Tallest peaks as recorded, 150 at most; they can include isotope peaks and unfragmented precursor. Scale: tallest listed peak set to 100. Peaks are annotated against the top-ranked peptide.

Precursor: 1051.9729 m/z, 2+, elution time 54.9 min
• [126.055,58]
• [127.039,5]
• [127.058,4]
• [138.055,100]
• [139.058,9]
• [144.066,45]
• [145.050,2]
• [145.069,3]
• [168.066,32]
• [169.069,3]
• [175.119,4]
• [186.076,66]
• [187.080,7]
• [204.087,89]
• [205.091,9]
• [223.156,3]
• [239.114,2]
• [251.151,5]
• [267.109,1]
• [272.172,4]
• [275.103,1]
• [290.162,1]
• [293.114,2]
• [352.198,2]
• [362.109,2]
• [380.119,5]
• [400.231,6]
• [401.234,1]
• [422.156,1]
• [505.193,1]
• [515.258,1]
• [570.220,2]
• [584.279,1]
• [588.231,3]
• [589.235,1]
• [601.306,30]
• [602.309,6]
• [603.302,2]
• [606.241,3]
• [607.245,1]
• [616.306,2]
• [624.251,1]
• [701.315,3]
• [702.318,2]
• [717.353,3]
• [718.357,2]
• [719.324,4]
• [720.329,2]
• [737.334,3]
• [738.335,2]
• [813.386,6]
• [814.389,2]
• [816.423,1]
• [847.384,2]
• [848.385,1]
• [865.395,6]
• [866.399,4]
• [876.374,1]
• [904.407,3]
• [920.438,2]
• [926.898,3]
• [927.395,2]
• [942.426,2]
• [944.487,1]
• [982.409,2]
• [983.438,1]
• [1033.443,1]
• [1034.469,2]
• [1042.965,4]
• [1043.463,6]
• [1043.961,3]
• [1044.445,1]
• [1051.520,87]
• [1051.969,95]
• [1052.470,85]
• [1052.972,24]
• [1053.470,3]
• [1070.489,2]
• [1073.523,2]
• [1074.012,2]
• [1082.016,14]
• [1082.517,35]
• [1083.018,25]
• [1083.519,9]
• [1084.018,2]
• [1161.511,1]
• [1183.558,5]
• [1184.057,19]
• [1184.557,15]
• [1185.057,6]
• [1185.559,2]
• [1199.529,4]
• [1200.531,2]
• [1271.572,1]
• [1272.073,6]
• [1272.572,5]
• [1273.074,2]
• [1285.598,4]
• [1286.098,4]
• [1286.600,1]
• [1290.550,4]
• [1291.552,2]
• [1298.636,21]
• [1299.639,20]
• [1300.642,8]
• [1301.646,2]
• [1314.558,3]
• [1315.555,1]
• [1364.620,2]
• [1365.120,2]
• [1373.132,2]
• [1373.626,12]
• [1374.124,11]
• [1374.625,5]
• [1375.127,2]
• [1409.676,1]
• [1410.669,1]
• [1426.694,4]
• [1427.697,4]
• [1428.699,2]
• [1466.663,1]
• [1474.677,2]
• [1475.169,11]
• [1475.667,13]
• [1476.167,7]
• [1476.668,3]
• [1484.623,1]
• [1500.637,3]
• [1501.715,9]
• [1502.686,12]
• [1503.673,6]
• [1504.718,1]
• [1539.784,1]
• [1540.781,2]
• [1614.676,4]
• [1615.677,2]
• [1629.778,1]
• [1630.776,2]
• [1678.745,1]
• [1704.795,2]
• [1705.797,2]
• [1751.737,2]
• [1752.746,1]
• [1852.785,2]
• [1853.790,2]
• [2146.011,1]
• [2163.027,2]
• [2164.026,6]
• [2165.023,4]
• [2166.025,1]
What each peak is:
m/z 175.119: y1
m/z 601.306: y5
m/z 813.386: y7
m/z 942.426: y8
m/z 1070.489: y9
m/z 1199.529: y10
m/z 1314.558: y11
m/z 1500.637: y12
m/z 1614.676: y13
m/z 1751.737: y14
m/z 876.374: y14++
m/z 1852.785: y15
m/z 926.898: y15++
m/z 983.438: y16++
m/z 251.151: b2
m/z 352.198: b3
m/z 603.302: b5
m/z 904.407: b7
m/z 1033.443: b8
m/z 1161.511: b9
m/z 1290.550: b10
m/z 584.279: y5-NH3
m/z 1484.623: b12-H2O
m/z 223.156: a2
m/z 1042.965: precursor-H2O++
m/z 1051.969: precursor++
m/z 602.309: y5 13C
m/z 814.389: y7 13C
m/z 927.395: y15++ 13C
m/z 1043.463: precursor-H2O++ 13C
m/z 1043.961: precursor-H2O++ 13C2
m/z 1052.470: precursor++ 13C
m/z 1052.972: precursor++ 13C2
m/z 1053.470: precursor++ 13C3
m/z 1200.531: y10 13C
m/z 1291.552: b10 13C
m/z 1315.555: y11 13C
m/z 1615.677: y13 13C
m/z 1752.746: y14 13C
m/z 1853.790: y15 13C
Best match: HLTHNWDEQEPDPNQSR
Estimated probability: 90%
Mods: none
Monoisotopic mass: 2101.9202 Da
Precursor mass error: +5.3 ppm
Backbone bonds with an ion: 12 of 16
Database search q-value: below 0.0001
Source protein: Homogentisate 1,2-dioxygenase (101747176, A0A8R2AMS2)
Position in protein: 81-97
Protein's organism: Bombyx mori
Precursor neutral mass: 2101.931 Da
Order not shown by the fragments: P11-D12, P13-S16

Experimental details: The material is from Bombyx mori. Recorded for this sample: extract: HILIC glycopeptide enrichment, trypsin in-solution digest. The digesting enzyme was trypsin. Precursors were fragmented using HCD; instrument: Q Exactive HF.